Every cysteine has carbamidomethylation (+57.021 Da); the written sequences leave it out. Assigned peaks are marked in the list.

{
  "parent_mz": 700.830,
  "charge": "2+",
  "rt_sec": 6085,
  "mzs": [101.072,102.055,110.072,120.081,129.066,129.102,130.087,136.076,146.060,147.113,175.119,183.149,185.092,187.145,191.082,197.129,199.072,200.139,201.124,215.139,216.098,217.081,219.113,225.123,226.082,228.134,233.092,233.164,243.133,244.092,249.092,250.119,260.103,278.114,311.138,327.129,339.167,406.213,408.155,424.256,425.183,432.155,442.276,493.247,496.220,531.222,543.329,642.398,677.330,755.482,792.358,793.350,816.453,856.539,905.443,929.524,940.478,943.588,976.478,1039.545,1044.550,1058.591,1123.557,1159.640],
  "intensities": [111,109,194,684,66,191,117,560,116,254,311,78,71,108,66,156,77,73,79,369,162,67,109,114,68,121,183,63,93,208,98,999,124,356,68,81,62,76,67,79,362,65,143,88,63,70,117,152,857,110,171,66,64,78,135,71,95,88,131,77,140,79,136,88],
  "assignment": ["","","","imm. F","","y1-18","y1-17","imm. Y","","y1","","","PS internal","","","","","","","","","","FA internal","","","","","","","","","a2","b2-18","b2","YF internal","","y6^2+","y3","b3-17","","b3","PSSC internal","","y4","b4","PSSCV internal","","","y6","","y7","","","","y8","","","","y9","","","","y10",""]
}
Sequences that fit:
1. NYFAIDPSSCVK | 99%
Formula: C62H93N15O20S
Share of listed intensity explained: 56%
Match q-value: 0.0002
Protein match: A-to-I RNA editing regulator adr-1 (adr-1, Q9U3D6)
Residues: 508-519
Species: Caenorhabditis elegans
Measured neutral mass: 1399.645 Da

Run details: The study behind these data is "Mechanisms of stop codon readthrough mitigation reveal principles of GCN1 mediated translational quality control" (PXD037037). Organisms in this study: Caenorhabditis elegans and Homo sapiens. The peptides come from proteins digested with trypsin. Precursors were fragmented using HCD; instrument: Q Exactive HF.